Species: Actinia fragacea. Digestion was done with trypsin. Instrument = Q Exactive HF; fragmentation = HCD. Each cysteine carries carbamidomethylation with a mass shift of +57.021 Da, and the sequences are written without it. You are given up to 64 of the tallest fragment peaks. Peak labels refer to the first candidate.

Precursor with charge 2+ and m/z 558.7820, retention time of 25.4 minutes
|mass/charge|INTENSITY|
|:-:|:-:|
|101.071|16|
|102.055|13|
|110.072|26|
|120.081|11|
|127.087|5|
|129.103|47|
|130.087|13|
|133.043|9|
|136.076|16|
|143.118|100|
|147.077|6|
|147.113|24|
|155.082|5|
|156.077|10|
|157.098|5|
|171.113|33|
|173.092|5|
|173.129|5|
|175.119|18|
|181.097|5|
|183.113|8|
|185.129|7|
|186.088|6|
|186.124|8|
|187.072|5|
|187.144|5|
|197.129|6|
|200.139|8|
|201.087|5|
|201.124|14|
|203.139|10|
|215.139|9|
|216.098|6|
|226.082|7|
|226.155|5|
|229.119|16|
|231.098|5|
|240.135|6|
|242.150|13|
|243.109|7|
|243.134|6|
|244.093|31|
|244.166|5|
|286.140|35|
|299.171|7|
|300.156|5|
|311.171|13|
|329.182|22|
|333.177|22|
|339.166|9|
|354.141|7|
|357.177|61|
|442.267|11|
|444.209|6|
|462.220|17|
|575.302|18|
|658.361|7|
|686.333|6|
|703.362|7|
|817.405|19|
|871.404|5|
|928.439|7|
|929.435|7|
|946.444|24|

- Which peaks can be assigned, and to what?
  y1 (147.113), y3 (333.177), y4 (462.220), y5 (575.302), y6 (703.362), y7 (817.405), y8 (946.444), b2 (171.113), b3 (300.156), y1-H2O (129.103), y1-NH3 (130.087), y4-H2O (444.209), y6-NH3 (686.333), y8-H2O (928.439), a2 (143.118), IEN-H2O internal (339.166), IEN internal (357.177), imm(Q) (101.071), imm(E) (102.055), y8-H2O 13C (929.435)

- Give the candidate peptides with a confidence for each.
  GIENQLEGEK (99%)

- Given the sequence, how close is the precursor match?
  A theoretical m/z of 558.7802 puts the error at +3.2 ppm.

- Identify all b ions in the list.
  b2 and b3.

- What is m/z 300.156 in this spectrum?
  The ion b3 gives the peak at m/z 300.156; it corresponds to the first 3 residues (GIE), charge 1+.